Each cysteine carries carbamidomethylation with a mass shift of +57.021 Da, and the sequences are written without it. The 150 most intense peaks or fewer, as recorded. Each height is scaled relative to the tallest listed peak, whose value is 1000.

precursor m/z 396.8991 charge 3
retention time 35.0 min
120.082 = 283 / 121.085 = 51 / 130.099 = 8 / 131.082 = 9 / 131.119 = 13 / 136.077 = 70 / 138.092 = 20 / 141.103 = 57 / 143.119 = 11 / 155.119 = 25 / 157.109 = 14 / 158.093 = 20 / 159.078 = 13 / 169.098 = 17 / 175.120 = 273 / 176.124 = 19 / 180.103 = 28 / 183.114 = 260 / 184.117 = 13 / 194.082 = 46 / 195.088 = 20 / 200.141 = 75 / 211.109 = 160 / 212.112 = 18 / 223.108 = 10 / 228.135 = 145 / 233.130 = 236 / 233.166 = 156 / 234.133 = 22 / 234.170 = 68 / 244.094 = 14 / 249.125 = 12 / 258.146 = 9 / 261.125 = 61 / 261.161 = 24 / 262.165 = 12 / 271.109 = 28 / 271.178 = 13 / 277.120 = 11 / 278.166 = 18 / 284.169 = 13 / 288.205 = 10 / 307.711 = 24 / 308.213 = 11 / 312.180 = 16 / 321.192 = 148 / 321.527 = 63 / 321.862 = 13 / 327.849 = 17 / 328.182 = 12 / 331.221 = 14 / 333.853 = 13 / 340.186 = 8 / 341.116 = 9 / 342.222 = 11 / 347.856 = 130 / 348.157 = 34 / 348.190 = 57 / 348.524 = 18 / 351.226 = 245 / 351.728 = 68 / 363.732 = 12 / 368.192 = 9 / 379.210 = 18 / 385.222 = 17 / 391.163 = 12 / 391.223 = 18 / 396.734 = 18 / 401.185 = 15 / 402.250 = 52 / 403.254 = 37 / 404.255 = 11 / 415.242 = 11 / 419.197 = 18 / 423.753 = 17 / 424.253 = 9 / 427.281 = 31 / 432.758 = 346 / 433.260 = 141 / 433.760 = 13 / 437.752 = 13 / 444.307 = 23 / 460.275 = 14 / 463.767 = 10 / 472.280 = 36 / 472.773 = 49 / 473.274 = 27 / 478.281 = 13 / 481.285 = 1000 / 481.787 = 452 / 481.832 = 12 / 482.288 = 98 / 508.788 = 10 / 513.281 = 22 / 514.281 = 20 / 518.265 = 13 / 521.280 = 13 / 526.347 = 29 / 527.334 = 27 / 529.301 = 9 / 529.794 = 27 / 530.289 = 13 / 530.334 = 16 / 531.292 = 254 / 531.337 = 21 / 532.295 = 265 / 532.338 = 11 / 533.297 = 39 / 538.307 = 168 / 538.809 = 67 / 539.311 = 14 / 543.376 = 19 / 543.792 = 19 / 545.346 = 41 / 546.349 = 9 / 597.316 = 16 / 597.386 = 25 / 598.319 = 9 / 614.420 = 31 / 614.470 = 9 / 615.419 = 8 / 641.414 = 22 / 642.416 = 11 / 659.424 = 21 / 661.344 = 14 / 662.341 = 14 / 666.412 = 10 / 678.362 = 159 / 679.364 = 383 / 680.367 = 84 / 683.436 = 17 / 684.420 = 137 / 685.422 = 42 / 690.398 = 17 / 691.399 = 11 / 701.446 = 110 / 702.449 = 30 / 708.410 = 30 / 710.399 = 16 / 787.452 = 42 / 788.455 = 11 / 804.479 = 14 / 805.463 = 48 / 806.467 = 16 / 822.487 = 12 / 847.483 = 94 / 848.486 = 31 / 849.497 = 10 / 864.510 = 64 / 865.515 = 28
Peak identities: 175.120 y1 | 331.221 y2 | 444.307 y3 | 543.376 y4 | 307.711 y5^2 | 701.446 y6 | 351.226 y6^2 | 864.510 y7 | 432.758 y7^2 | 481.285 y8^2 | 321.192 y8^3 | 538.307 y9^2 | 228.135 b2 | 157.109 y1-H2O | 158.093 y1-NH3 | 427.281 y3-NH3 | 526.347 y4-NH3 | 597.386 y5-NH3 | 683.436 y6-H2O | 684.420 y6-NH3 | 342.222 y6-H2O^2 | 847.483 y7-NH3 | 423.753 y7-H2O^2 | 472.280 y8-H2O^2 | 472.773 y8-NH3^2 | 529.301 y9-H2O^2 | 529.794 y9-NH3^2 | 211.109 b2-NH3 | 200.141 a2 | 391.223 parent-NH3^3 | 131.082 internal SA-CO | 159.078 internal SA | 233.130 internal PY-CO | 258.146 internal SAV | 261.125 internal PY | 348.157 internal PYS | 419.197 internal PYSA | 518.265 internal PYSAV | 136.077 imm Y | 176.124 y1 13C | 212.112 b2-NH3 13C | 234.133 internal PY-CO 13C | 308.213 y5^2 13C | 321.527 y8^3 13C | 321.862 y8^3 13C2 | 351.728 y6^2 13C | 424.253 y7-H2O^2 13C | 433.260 y7^2 13C | 433.760 y7^2 13C2 | 473.274 y8-NH3^2 13C | 481.787 y8^2 13C | 482.288 y8^2 13C2 | 538.809 y9^2 13C | 539.311 y9^2 13C2 | 685.422 y6-NH3 13C | 702.449 y6 13C | 848.486 y7-NH3 13C | 865.515 y7 13C
Sequences that fit: {"LNPYSAVLRR": "99%"}
PTMs: none
Elemental formula: C53H89N17O14
Mass error: -1.7 ppm
Protein: 60S ribosomal protein L4 (LOC113508986, A0A7E5X5U8)
Taxon: Trichoplusia ni
Measured neutral mass: 1187.675 Da

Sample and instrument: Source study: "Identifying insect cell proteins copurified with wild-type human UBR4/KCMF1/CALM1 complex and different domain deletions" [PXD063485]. Derived from Trichoplusia ni. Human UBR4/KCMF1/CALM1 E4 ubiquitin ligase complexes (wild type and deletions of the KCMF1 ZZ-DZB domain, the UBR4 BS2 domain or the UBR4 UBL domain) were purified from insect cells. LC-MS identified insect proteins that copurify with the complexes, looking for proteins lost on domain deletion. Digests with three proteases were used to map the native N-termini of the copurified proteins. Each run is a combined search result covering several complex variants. Complexes overexpressed in High Five cells, purified by HisTrap and size-exclusion chromatography; in-solution urea denaturation, DTT/IAA, digestion with trypsin, LysC or AspN (semi-specific N-terminal search); Orbitrap Exploris 480. The sample: strain: High Five cells; material: purified recombinant human UBR4/KCMF1/CALM1 complex with copurified insect proteins; extract: HisTrap affinity and size-exclusion purification. Enzyme: trypsin. How were the spectra acquired? On Orbitrap Exploris 480, using HCD.